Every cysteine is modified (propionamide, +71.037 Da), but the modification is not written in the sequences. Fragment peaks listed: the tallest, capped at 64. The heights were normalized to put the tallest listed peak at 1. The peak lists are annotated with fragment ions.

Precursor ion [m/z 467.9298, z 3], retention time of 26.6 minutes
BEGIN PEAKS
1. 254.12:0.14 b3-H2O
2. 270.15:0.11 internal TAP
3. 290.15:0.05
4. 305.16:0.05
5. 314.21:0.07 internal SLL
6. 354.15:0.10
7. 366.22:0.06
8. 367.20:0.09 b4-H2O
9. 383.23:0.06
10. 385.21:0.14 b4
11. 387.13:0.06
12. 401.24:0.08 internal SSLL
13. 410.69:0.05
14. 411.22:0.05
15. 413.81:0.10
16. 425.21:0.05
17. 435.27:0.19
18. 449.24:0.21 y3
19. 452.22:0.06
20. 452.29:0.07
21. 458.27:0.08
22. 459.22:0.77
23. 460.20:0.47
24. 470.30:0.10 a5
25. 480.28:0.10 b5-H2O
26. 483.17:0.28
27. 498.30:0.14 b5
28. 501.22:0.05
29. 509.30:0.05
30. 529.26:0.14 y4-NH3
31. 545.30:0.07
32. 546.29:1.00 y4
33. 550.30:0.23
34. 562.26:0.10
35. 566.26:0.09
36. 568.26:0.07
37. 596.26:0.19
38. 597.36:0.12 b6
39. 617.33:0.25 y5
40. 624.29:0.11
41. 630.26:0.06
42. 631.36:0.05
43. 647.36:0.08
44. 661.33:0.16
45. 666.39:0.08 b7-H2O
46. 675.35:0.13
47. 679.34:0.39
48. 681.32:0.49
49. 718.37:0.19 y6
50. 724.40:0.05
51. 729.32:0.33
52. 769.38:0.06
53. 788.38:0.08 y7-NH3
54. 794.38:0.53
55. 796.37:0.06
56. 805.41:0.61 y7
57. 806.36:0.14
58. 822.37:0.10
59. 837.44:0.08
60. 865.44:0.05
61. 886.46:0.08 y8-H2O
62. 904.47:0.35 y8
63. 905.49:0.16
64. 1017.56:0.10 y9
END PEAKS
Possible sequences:
* PSSLLVSTAPHHR [0.99]
Modified residues: none | Chemical formula: C61H100N20O18 | Calculated mass: 1400.7524 Da | Precursor error: +10.8 ppm | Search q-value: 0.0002 | From protein: Myotubularin-related protein 5 (SBF1, O95248) | Taxon: Homo sapiens | Neutral mass: 1400.768 Da | Specificity: one end was not made by the enzyme | Order taken from the database: P1-L4, H11-R13

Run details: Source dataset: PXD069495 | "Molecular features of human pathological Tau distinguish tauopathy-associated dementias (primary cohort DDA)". Species sampled: Homo sapiens. Sample conditions: material: cerebral cortex; clinical group: Alzheimer disease; extract: sarkosyl-insoluble fraction. Enzyme: trypsin. Mass spectrometer used: timsTOF Pro.